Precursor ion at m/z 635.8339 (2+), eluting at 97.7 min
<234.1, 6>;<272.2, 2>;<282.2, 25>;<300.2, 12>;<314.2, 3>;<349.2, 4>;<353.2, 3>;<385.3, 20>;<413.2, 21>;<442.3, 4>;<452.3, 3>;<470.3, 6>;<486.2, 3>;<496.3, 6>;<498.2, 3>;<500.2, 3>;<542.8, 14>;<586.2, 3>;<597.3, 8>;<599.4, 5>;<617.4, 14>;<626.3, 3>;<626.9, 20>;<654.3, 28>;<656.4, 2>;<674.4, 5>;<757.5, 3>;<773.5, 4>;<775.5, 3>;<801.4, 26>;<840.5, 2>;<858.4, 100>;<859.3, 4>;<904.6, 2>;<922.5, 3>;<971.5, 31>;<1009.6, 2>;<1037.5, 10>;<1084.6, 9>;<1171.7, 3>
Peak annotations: 858.4 [y8]; 971.5 [y9]; 654.3 [y6]; 801.4 [y7]; 282.2 [b3-18]; 413.2 [b4]; 626.9 [precursor-18^2+]; 385.3 [a4]; 542.8 [y10^2+]; 617.4 [b6]; 300.2 [b3]; 1037.5 [b10]; 1084.6 [y10]; 597.3 [y5]; 470.3 [b5]; 234.1 [y2]; 496.3 [y4]; 674.4 [b7]; 599.4 [b6-18]; 349.2 [y3]; 442.3 [a5]; 859.3 [y8 13C]; 452.3 [b5-18]; 1171.7 [y11]; 757.5 [b8-18]; 775.5 [b8]; 922.5 [b9]; 904.6 [b9-18]; 272.2 [a3]; 656.4 [b7-18]; 840.5 [y8-18]; 1009.6 [a10]
Putative IDs:
1. VSLIGFGTFDSK | firm, 99%
PTMs: none
Formula: C59H91N13O18
Calculated monoisotopic mass: 1269.6605 Da
Precursor error: -5.7 ppm
Matched intensity: 94%
Backbone bonds with an ion: 10 of 11
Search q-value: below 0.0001
Measured neutral mass: 1269.653 Da
Residues the ladder does not order: S11-K12

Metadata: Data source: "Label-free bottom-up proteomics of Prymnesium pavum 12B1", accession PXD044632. Sampled organism(s): Prymnesium parvum. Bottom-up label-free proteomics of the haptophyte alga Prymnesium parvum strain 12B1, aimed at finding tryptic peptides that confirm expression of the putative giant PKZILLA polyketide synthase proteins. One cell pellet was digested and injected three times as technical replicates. Recorded for this sample: strain: 12B1; material: lyophilized cell pellet; extract: tryptic peptides (urea/SDS lysate). Protein cleavage by trypsin. Which instrument and fragmentation? Orbitrap Fusion and CID. The fragment scans are low resolution (about ±0.5 m/z).